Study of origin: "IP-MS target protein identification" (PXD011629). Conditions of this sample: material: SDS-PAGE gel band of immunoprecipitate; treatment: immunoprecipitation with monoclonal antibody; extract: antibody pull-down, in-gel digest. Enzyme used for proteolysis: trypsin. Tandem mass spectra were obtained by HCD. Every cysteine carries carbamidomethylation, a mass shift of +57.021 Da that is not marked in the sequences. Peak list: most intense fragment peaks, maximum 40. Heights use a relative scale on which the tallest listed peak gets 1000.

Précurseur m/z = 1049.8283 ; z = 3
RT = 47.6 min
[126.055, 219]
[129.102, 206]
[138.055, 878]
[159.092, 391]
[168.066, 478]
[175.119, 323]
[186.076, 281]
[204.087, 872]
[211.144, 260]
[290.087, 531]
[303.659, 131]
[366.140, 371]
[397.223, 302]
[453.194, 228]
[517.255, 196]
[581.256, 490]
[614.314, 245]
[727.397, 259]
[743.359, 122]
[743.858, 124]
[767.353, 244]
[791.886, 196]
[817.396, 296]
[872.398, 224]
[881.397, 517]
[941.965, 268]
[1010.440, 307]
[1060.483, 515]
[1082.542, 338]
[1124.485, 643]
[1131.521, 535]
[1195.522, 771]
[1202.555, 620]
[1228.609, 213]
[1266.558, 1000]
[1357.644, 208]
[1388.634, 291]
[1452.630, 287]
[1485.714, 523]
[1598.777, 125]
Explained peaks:
175.119 y1
453.194 y3
581.256 y4
767.353 y6
881.397 y7
1010.440 y8
1124.485 y9
1195.522 y10
1266.558 y11
1452.630 y12
614.314 b6
727.397 b7
1228.609 b11
1357.644 b12
1485.714 b13
743.359 b13^2
791.886 b14^2
517.255 y4-CH4SO
817.396 y7-CH4SO
1060.483 y9-CH4SO
1131.521 y10-CH4SO
1202.555 y11-CH4SO
1388.634 y12-CH4SO
1598.777 y14-CH4SO
1082.542 b10-NH3
211.144 PL internal
397.223 PLW internal
159.092 imm. W
743.858 b13^2 isotope
Rank 1: GLESQVLDKEEEQPLWAANENSVQMM(+15.99)R
Conf.: 60%
Could also be: GLESQVLDKEEEQPLWAANENSVQM(+15.99)MR (35%)
Too few site-determining ions to place the modification firmly.
Protein's organism: Homo sapiens; Observed mass: 3146.463 Da